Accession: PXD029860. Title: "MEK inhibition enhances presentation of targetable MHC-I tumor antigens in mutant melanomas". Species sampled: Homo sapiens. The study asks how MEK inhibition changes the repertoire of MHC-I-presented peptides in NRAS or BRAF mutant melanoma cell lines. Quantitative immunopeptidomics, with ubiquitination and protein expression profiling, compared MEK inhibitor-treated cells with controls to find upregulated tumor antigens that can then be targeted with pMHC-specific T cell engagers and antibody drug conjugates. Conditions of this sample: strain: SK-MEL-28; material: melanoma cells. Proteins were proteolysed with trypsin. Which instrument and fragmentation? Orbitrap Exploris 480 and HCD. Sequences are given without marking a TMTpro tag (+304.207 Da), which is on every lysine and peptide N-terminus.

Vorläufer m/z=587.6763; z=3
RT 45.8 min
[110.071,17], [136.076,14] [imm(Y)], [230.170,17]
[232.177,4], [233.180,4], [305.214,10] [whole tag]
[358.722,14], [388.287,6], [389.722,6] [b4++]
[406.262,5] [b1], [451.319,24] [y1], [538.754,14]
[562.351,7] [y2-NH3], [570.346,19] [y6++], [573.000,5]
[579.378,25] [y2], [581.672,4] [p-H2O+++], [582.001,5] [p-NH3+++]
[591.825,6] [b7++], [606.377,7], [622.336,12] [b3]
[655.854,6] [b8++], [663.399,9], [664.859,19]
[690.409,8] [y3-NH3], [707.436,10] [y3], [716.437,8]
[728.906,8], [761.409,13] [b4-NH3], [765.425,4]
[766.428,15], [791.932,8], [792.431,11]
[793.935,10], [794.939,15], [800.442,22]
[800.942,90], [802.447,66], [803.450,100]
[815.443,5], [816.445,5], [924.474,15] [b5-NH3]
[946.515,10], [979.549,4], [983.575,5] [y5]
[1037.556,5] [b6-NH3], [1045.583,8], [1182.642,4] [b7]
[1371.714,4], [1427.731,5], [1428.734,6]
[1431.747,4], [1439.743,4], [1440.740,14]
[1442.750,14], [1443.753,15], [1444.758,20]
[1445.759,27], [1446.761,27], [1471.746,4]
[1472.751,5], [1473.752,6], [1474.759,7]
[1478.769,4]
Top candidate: TTDRYIQQK (99%)
Elemental formula: C65[13C]14H131N17[15N]4O23
Error: -0.4 ppm
Intensity explained: 23%
Cleavages seen: 6 of 8
Organism: Homo sapiens
Order taken from the database: T2-D3, Y5-I6